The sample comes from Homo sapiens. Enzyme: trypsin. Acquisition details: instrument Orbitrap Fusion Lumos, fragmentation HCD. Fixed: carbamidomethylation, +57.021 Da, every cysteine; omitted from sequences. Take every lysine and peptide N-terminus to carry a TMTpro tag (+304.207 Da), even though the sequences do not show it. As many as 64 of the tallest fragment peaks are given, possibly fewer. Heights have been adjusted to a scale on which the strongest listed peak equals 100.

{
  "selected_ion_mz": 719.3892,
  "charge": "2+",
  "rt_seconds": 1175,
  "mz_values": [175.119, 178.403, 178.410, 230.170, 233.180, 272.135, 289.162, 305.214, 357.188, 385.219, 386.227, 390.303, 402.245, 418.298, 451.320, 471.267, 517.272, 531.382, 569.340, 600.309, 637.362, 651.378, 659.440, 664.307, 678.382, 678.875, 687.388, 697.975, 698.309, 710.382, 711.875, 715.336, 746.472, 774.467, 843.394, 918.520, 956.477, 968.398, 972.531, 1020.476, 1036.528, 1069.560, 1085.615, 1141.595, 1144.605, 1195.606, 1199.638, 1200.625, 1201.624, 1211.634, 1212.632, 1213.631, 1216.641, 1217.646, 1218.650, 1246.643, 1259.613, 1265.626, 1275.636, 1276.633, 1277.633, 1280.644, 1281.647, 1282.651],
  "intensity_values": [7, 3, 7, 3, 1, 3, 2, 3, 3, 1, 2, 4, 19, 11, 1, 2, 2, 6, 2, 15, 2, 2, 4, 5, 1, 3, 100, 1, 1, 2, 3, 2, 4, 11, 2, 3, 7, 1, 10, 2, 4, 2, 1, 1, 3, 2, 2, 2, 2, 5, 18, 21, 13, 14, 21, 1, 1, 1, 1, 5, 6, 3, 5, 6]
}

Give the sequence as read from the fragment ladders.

With m/z 719.3892 and charge 2+, the precursor has a neutral mass of 1436.764 Da.

y series, C-terminal residue first, counted from water plus a proton (19.018):
y1 175.119: +156.101 = R
y2 289.162: +114.043 = N
y3 402.245: +113.083 = L/I
y4 517.272: +115.027 = D
y5 664.307: +147.035 = M(+15.99)
y? 1020.476: +356.169 = a gap of unknown composition
What is left from the last y ion to MH+: 417.30 = L/I with the terminal +304.21

b ions: N-terminus first, starting mass one proton (1.007):
b1 418.298: +417.291 = L/I with the terminal +304.21
b2 531.382: +113.084 = L/I
b3 659.440: +128.058 = Q
b4 774.467: +115.027 = D
b6 1036.528: +262.061 = a gap that may be D + M(+15.99), or M + M (this step gives no order)
Subtract the last b ion from the whole peptide (MH+, less water): 383.23 = a gap of unknown composition

LLQDM[Oxidation]DINR matches; calculated mass 1436.762 Da. The mass differences alone cannot distinguish L from I.

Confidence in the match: 99%
Assignments: 687.388 [prec-64^2]; 402.245 [y3]; 600.309 [y5-64]; 774.467 [b4]; 418.298 [b1]; 972.531 [b6-64]; 175.119 [y1]; 956.477 [y8-64]; 531.382 [b2]; 664.307 [y5]; 659.440 [b3]; 746.472 [a4]; 1036.528 [b6]; 390.303 [a1]; 272.135 [y2-17]; 305.214 [tag ion]; 843.394 [y7-64]; 1020.476 [y8]; 517.272 [y4]; 715.336 [y6-64]; 289.162 [y2]; 710.382 [prec-18^2]; 1085.615 [b7-64]; 385.219 [y3-17]